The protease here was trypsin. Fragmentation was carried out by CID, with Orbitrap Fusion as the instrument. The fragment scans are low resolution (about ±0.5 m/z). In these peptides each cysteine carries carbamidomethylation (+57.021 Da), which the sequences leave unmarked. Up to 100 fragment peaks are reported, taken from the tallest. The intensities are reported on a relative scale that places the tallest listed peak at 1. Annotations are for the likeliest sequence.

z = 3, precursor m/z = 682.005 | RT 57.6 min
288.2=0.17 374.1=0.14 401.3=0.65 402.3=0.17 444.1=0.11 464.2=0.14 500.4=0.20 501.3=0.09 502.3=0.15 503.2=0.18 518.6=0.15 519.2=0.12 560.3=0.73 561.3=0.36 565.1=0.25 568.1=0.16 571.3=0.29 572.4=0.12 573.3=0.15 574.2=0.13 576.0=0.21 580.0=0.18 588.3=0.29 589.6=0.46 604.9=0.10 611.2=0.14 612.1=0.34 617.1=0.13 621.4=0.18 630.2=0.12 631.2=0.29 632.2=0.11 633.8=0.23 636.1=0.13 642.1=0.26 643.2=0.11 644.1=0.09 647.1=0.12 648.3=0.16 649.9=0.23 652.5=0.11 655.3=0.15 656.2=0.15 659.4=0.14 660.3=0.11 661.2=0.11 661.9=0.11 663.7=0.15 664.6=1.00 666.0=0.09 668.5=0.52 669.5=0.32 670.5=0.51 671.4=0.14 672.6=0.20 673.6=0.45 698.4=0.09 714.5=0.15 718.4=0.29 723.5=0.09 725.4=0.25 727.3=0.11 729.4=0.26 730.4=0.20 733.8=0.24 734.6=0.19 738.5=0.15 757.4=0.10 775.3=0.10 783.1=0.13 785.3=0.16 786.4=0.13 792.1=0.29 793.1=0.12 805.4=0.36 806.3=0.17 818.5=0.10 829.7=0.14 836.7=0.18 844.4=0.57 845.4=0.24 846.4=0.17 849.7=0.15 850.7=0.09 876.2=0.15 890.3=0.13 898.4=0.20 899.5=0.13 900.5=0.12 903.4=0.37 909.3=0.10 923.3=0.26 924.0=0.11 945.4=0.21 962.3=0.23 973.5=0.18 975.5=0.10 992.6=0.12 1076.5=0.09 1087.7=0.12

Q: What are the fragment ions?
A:
- 374.1: y4
- 503.2: y5
- 560.3: y6
- 561.3: y6 isotope
- 573.3: b5-H2O
- 621.4: y13++
- 631.2: y7
- 632.2: y7 isotope
- 718.4: y8
- 727.3: y15++
- 792.1: y16++
- 805.4: y9
- 806.3: y9 isotope

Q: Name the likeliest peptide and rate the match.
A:
#1 QAFDELVLHDASSAGEAAGR, probability 99%

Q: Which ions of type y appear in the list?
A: y4, y5, y6, y7, y8, y9, y13, y15 and y16.

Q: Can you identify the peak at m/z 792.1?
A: For m/z 792.1, the assignment is y16++: the last 16 residues (ELVLHDASSAGEAAGR), charge 2+.

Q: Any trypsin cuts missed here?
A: No missed sites.